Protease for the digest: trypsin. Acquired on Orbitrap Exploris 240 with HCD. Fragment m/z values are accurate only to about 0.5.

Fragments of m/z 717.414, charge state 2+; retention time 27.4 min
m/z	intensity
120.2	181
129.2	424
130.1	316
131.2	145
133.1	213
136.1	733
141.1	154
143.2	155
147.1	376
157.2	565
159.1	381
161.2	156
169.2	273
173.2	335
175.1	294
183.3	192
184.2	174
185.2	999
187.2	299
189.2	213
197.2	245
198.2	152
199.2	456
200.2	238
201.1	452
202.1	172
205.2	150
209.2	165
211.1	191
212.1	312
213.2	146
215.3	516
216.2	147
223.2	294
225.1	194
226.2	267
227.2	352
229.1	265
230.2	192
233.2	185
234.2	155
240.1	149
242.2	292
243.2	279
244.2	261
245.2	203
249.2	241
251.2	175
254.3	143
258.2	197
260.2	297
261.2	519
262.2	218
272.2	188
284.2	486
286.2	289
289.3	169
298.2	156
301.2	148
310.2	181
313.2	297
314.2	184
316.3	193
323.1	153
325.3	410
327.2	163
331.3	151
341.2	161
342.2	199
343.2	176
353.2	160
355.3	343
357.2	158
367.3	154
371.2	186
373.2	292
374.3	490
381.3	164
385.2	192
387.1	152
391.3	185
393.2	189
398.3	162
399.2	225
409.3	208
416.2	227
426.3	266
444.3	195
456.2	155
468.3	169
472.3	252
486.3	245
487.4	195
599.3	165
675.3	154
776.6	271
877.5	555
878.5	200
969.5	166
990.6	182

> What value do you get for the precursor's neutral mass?
Result 1432.813 Da; calc: (m/z − 1.00728) × 2.

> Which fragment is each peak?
[(147.1, "y1 +K"), (261.2, "y2 +N"), (374.3, "y3 +I"), (487.4, "y4 +I"), (776.6, "y7 +TTS"), (877.5, "y8 +T"), (990.6, "y9 +I"), (185.2, "b2 +LA"), (286.2, "b3 +T"), (343.2, "b4 +G"), (444.3, "b5 +T"), (129.2, "y1-18"), (357.2, "y3-17"), (325.3, "b4-18"), (426.3, "b5-18"), (157.2, "a2"), (258.2, "a3"), (878.5, "y8 13C")]

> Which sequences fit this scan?
1. LATGTITTTSIINK - confident

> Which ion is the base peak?
mz=185.2; ion=b2; description=the first 2 residues (LA), charge 1+

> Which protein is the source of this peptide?
Nucleoporin p58/p45 isoform X1 (LOC725896, A0A7M7FYR4), residues 152 to 165.

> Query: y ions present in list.
y1, y2, y3, y4, y7, y8 and y9.

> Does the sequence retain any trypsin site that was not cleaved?
Missed sites: 0.